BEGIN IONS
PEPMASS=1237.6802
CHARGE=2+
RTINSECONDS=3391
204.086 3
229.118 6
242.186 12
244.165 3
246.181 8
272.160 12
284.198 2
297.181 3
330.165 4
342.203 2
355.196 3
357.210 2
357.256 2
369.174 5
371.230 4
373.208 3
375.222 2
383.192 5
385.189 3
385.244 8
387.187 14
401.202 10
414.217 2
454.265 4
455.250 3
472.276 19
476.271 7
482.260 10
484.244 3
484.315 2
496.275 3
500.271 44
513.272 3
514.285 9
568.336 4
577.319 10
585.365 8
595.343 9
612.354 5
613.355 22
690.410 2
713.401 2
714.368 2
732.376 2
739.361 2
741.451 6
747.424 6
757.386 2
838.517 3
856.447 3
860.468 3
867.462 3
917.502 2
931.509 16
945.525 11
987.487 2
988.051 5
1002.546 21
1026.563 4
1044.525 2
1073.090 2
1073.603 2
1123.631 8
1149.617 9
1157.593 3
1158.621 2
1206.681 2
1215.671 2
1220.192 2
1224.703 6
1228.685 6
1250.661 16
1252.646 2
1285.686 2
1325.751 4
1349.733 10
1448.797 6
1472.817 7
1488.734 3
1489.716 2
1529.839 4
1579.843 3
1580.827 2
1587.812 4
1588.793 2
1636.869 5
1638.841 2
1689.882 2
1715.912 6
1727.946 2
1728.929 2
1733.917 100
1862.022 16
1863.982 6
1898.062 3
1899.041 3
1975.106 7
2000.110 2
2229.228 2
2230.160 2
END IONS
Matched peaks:
b2: 229.118
y2: 246.181
int. TGL: 272.160
b3: 330.165
y3-18: 357.210
b4-18: 369.174
int. TGLV: 371.230
int. TGLT: 373.208
y3: 375.222
b4: 387.187
int. ETGL: 401.202
int. KPGM: 414.217
a5: 472.276
y4: 476.271
b5-18: 482.260
b5: 500.271
y5: 577.319
y6: 690.410
y7: 747.424
y9: 945.525
y19^2: 988.051
y10: 1002.546
y22^2: 1123.631
y11: 1149.617
b12-18: 1206.681
b12: 1224.703
precursor-18^2: 1228.685
y12: 1250.661
b13: 1325.751
y13: 1349.733
b14: 1472.817
b15: 1529.839
b17: 1727.946
b19: 1898.062
y19: 1975.106
y22-17: 2229.228
Shortlist:
  VETGLVKPGMLVTFGPTGLTTEVK - 45%
  VETGVLKPGMLVTFGPTGLTTEVK - 30%
Two adjacent residues could be the other way round.
Neutral mass: 2473.346 Da

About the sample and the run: Proteolysis was carried out with trypsin. The mass spectrometer used for acquisition was Q Exactive HF.